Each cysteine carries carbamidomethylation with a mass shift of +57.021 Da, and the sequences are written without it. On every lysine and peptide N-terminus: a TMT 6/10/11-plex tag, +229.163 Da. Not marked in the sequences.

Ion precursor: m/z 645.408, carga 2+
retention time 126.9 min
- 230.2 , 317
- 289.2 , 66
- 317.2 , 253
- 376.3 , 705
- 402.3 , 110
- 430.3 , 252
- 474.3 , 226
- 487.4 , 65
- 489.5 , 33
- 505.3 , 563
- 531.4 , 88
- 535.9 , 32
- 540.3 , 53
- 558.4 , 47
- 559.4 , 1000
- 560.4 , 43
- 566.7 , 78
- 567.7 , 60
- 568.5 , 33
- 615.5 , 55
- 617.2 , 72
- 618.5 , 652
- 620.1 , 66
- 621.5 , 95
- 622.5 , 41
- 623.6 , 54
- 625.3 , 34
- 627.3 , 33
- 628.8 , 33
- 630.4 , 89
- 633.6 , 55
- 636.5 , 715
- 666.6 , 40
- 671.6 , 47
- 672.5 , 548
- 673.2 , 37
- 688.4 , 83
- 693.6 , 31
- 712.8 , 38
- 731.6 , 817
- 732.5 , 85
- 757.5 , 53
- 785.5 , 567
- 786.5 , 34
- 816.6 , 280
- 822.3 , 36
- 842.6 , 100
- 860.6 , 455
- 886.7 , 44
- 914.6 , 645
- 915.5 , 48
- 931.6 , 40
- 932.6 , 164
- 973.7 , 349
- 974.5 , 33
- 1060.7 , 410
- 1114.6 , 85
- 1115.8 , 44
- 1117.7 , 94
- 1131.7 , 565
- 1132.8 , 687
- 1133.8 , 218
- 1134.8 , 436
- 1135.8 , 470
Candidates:
* SLELLEK: near certain, 99%
Modifications: only the fixed ones
Formula: C53[13C]8H106N10[15N]2O17
Monoisotopic mass: 1288.8008 Da
Bond coverage: 6 of 6
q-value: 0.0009
From protein: Anaphase-promoting complex subunit 2 (ANAPC2, Q9UJX6)
Measured neutral mass: 1288.801 Da
Order taken from the database: none
Labelled peaks:
- 230.2 , 317 (?)
- 289.2 , 66 (a1)
- 317.2 , 253 (b1)
- 376.3 , 705 (y1)
- 402.3 , 110 (a2)
- 430.3 , 252 (b2)
- 474.3 , 226 (?)
- 487.4 , 65 (?)
- 489.5 , 33 (?)
- 505.3 , 563 (y2)
- 531.4 , 88 (a3)
- 535.9 , 32 (?)
- 540.3 , 53 (?)
- 558.4 , 47 (?)
- 559.4 , 1000 (b3)
- 560.4 , 43 (b3 isotope)
- 566.7 , 78 (?)
- 567.7 , 60 (?)
- 568.5 , 33 (?)
- 615.5 , 55 (?)
- 617.2 , 72 (?)
- 618.5 , 652 (y3)
- 620.1 , 66 (?)
- 621.5 , 95 (?)
- 622.5 , 41 (?)
- 623.6 , 54 (?)
- 625.3 , 34 (?)
- 627.3 , 33 (?)
- 628.8 , 33 (?)
- 630.4 , 89 (?)
- 633.6 , 55 (?)
- 636.5 , 715 (p-H2O++)
- 666.6 , 40 (?)
- 671.6 , 47 (?)
- 672.5 , 548 (b4)
- 673.2 , 37 (?)
- 688.4 , 83 (?)
- 693.6 , 31 (?)
- 712.8 , 38 (?)
- 731.6 , 817 (y4)
- 732.5 , 85 (y4 isotope)
- 757.5 , 53 (a5)
- 785.5 , 567 (b5)
- 786.5 , 34 (b5 isotope)
- 816.6 , 280 (?)
- 822.3 , 36 (?)
- 842.6 , 100 (y5-H2O)
- 860.6 , 455 (y5)
- 886.7 , 44 (a6)
- 914.6 , 645 (b6)
- 915.5 , 48 (b6 isotope)
- 931.6 , 40 (?)
- 932.6 , 164 (?)
- 973.7 , 349 (y6)
- 974.5 , 33 (y6 isotope)
- 1060.7 , 410 (?)
- 1114.6 , 85 (?)
- 1115.8 , 44 (?)
- 1117.7 , 94 (?)
- 1131.7 , 565 (?)
- 1132.8 , 687 (?)
- 1133.8 , 218 (?)
- 1134.8 , 436 (?)
- 1135.8 , 470 (?)

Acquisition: The sample under study is from Homo sapiens. Experimental condition: run type: fraction series; strain: Jurkat; material: cells; health: T-cell acute lymphoblastic leukemia cell line; time: 4 hours; tmt channels: vehicle (DMSO) x3, ALV1 1 µM, ALV2 1 µM; fraction: 13. Proteins were digested with trypsin. Fragmentation by CID; spectra measured on Orbitrap Fusion Lumos. Fragment tolerance: 0.5 m/z.